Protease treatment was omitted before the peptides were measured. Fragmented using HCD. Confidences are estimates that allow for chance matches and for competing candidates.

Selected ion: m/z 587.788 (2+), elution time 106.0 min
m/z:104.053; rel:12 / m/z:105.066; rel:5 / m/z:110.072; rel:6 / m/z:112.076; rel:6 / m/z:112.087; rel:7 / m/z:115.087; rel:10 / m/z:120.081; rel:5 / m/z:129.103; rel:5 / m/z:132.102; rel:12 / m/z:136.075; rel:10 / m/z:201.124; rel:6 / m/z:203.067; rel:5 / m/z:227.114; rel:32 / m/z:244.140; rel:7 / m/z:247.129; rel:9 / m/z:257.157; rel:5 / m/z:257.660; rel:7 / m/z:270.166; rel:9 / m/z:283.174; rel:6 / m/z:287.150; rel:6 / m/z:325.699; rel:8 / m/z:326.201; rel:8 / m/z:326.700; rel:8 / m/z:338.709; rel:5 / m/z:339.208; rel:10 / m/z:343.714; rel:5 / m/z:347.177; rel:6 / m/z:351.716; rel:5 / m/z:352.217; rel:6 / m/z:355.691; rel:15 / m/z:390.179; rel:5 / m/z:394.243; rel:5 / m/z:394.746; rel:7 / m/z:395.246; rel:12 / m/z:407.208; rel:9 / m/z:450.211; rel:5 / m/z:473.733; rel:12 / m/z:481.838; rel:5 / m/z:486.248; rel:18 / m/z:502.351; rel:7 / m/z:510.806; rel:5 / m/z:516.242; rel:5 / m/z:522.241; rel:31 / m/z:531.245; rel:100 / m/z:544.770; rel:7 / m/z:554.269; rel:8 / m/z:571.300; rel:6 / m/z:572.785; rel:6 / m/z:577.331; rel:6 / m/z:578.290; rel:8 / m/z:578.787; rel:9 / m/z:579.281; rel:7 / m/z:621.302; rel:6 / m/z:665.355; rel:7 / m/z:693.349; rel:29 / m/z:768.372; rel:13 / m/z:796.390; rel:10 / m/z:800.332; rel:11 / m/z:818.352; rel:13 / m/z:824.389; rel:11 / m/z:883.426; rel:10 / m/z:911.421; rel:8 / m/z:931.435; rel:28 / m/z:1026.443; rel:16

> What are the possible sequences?
SRYFRMSDI (99%)

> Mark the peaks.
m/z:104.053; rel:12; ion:M immonium / m/z:105.066; rel:5; ion:unassigned / m/z:110.072; rel:6; ion:unassigned / m/z:112.076; rel:6; ion:unassigned / m/z:112.087; rel:7; ion:R-NH3 immonium / m/z:115.087; rel:10; ion:unassigned / m/z:120.081; rel:5; ion:F immonium / m/z:129.103; rel:5; ion:unassigned / m/z:132.102; rel:12; ion:y1 / m/z:136.075; rel:10; ion:Y immonium / m/z:201.124; rel:6; ion:unassigned / m/z:203.067; rel:5; ion:internal SD / m/z:227.114; rel:32; ion:b2-NH3 / m/z:244.140; rel:7; ion:b2 / m/z:247.129; rel:9; ion:y2 / m/z:257.157; rel:5; ion:unassigned / m/z:257.660; rel:7; ion:unassigned / m/z:270.166; rel:9; ion:unassigned / m/z:283.174; rel:6; ion:unassigned / m/z:287.150; rel:6; ion:unassigned / m/z:325.699; rel:8; ion:unassigned / m/z:326.201; rel:8; ion:unassigned / m/z:326.700; rel:8; ion:unassigned / m/z:338.709; rel:5; ion:unassigned / m/z:339.208; rel:10; ion:unassigned / m/z:343.714; rel:5; ion:unassigned / m/z:347.177; rel:6; ion:b5-NH3++ / m/z:351.716; rel:5; ion:unassigned / m/z:352.217; rel:6; ion:unassigned / m/z:355.691; rel:15; ion:b5++ / m/z:390.179; rel:5; ion:b3-NH3 / m/z:394.243; rel:5; ion:unassigned / m/z:394.746; rel:7; ion:unassigned / m/z:395.246; rel:12; ion:unassigned / m/z:407.208; rel:9; ion:b3 / m/z:450.211; rel:5; ion:unassigned / m/z:473.733; rel:12; ion:unassigned / m/z:481.838; rel:5; ion:unassigned / m/z:486.248; rel:18; ion:unassigned / m/z:502.351; rel:7; ion:unassigned / m/z:510.806; rel:5; ion:unassigned / m/z:516.242; rel:5; ion:unassigned / m/z:522.241; rel:31; ion:b8++ / m/z:531.245; rel:100; ion:unassigned / m/z:544.770; rel:7; ion:unassigned / m/z:554.269; rel:8; ion:b4 / m/z:571.300; rel:6; ion:unassigned / m/z:572.785; rel:6; ion:unassigned / m/z:577.331; rel:6; ion:unassigned / m/z:578.290; rel:8; ion:unassigned / m/z:578.787; rel:9; ion:precursor-H2O++ / m/z:579.281; rel:7; ion:precursor-NH3++ / m/z:621.302; rel:6; ion:y5 / m/z:665.355; rel:7; ion:unassigned / m/z:693.349; rel:29; ion:b5-NH3 / m/z:768.372; rel:13; ion:y6 / m/z:796.390; rel:10; ion:unassigned / m/z:800.332; rel:11; ion:unassigned / m/z:818.352; rel:13; ion:unassigned / m/z:824.389; rel:11; ion:b6-NH3 / m/z:883.426; rel:10; ion:unassigned / m/z:911.421; rel:8; ion:b7-NH3 / m/z:931.435; rel:28; ion:y7 / m/z:1026.443; rel:16; ion:b8-NH3

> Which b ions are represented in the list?
b2, b3, b4, b5 and b8.

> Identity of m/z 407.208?
m/z 407.208 is identified as b3, representing the first 3 residues (SRY), charge 1+.